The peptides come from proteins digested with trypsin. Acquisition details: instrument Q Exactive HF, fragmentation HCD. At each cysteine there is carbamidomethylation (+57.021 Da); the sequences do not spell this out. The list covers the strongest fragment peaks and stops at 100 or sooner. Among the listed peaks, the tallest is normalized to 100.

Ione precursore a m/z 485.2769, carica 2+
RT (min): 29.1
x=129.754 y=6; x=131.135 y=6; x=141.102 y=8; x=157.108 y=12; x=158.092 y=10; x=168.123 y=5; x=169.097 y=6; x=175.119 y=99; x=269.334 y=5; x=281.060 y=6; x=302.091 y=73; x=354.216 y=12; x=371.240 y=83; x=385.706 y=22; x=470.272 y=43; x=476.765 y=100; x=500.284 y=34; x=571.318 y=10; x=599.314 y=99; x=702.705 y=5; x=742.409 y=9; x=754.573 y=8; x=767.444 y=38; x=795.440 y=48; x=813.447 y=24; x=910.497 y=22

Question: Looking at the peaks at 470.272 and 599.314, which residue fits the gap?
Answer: That is a gap of 129.042, so it matches glutamate (E) (residue mass 129.043).

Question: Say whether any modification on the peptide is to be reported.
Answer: None.

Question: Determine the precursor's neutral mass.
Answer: 968.539 Da [(m/z − 1.00728) × 2].

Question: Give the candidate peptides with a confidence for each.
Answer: RALEEPVR
Reliability: 99%

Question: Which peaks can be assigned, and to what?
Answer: 476.765 [p-NH3²⁺], 599.314 [b5], 175.119 [y1], 371.240 [y3], 795.440 [b7], 470.272 [b4], 767.444 [a7], 500.284 [y4], 813.447 [y7], 354.216 [y3-NH3], 157.108 [y1-H2O], 158.092 [y1-NH3], 571.318 [a5], 742.409 [y6]

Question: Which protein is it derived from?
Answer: Chaperonin GroEL (groEL, A0A3S6QTW9, Liquorilactobacillus nagelii), residues 442 to 449; number of other genes with the same peptide: 1.